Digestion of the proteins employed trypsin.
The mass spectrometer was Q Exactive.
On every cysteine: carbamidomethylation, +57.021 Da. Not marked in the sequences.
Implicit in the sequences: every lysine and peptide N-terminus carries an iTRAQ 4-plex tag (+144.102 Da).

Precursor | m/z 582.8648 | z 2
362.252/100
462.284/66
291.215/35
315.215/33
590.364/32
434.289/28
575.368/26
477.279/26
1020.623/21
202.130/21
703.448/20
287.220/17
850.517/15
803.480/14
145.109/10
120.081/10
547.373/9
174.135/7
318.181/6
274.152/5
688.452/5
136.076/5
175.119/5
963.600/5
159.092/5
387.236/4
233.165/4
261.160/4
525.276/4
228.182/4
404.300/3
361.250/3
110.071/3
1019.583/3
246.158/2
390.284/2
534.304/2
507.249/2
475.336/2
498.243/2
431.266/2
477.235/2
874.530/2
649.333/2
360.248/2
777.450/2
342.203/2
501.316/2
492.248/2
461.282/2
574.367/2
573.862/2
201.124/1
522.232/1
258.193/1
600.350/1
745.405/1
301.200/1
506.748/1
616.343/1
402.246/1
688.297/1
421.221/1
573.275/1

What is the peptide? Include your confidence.
1) GLFIIDAK: 99%

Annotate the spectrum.
362.252: y2, 462.284: b3, 291.215: y1, 315.215: b2, 590.364: y4, 434.289: a3, 575.368: b4, 477.279: y3, 202.130: b1, 703.448: y5, 287.220: a2, 850.517: y6, 803.480: b6, 145.109: whole tag, 120.081: imm. F, 547.373: a4, 174.135: a1, 688.452: b5, 963.600: y7, 233.165: LF-CO internal, 261.160: LF internal, 342.203: IID internal, 574.367: p-H2O^2+ isotope, 573.862: p-H2O^2+

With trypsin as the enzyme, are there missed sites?
Missed cleavages: none.